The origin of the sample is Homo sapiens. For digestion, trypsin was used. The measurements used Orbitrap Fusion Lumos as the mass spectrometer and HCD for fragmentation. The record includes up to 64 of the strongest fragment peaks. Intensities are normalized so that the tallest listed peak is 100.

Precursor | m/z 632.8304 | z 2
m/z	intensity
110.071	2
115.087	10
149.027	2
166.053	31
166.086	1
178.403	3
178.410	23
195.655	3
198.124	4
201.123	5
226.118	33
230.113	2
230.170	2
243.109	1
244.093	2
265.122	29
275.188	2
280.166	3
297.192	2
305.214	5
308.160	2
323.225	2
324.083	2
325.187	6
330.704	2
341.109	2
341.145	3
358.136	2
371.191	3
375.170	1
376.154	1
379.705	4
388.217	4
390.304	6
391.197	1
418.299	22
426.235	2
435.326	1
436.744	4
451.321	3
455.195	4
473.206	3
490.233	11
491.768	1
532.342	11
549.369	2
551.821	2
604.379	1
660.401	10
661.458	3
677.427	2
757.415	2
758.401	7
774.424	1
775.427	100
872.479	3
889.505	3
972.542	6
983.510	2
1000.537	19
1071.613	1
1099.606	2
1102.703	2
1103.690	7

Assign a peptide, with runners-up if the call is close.
(+304.21)-INQDPQVM(+15.99) 99%

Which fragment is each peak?
y1+ 166.053
internal PQ-CO 198.124
y2-CH4SO+ 201.123
internal PQ 226.118
internal NQ 243.109
internal QD 244.093
y2+ 265.122
tag ion 305.214
internal PQV 325.187
internal QDP 341.145
internal NQD 358.136
y3-H2O+ 375.170
y3-NH3+ 376.154
a1+ 390.304
b1+ 418.299
y4-CH4SO+ 426.235
y4-NH3+ 473.206
y4+ 490.233
b2+ 532.342
b3+ 660.401
b4-H2O+ 757.415
b4-NH3+ 758.401
b4+ 775.427
b5+ 872.479
a6+ 972.542
b6-NH3+ 983.510
b6+ 1000.537
a7+ 1071.613
b7+ 1099.606

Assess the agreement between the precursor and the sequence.
Error +0.7 ppm vs. calculated m/z 632.8300.

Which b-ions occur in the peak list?
b1, b2, b3, b4, b5, b6 and b7.

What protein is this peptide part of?
Phosphoglucomutase-1 (PGM1, P36871), residues 528 to 535.